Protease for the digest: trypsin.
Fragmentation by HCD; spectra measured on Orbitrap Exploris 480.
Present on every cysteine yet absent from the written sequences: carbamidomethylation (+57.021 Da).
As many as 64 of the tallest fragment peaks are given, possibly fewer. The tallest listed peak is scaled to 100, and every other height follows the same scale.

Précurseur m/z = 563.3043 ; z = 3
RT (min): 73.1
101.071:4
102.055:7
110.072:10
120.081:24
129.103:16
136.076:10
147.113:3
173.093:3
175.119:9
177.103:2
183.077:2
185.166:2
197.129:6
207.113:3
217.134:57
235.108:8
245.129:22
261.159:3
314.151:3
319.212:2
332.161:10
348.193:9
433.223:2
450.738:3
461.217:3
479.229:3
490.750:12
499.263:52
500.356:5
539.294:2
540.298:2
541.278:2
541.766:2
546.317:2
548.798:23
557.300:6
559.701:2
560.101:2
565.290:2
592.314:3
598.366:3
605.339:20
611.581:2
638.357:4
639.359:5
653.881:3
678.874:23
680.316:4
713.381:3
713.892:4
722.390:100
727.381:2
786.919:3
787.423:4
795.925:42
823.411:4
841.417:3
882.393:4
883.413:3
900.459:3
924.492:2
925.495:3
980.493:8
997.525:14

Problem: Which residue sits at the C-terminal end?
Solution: Arginine [R].

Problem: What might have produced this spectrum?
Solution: PFSFLVPPQESQRR, probability 0.99

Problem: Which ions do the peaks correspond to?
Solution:
mz,ion
101.071,immonium Q
102.055,immonium E
120.081,immonium F
175.119,y1
197.129,internal VP
207.113,internal FS-28
217.134,a2
235.108,internal FS
245.129,b2
261.159,internal FL
314.151,b3-18
332.161,b3
348.193,internal SFL
450.738,y7^2
461.217,b4-18
479.229,b4
490.750,y8-17^2
499.263,y8^2
546.317,y4
548.798,y9^2
557.300,parent-18^3
592.314,b5
605.339,y10^2
678.874,y11^2
713.381,y12-18^2
722.390,y12^2
786.919,y13-18^2
787.423,y13-18^2 13C
795.925,y13^2
900.459,y7
980.493,y8-17
997.525,y8

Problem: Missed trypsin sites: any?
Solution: 1 skipped, after R13.

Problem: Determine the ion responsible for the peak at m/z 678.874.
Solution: You are looking at y11^2 at m/z 678.874, which corresponds to the last 11 residues (FLVPPQESQRR), charge 2+.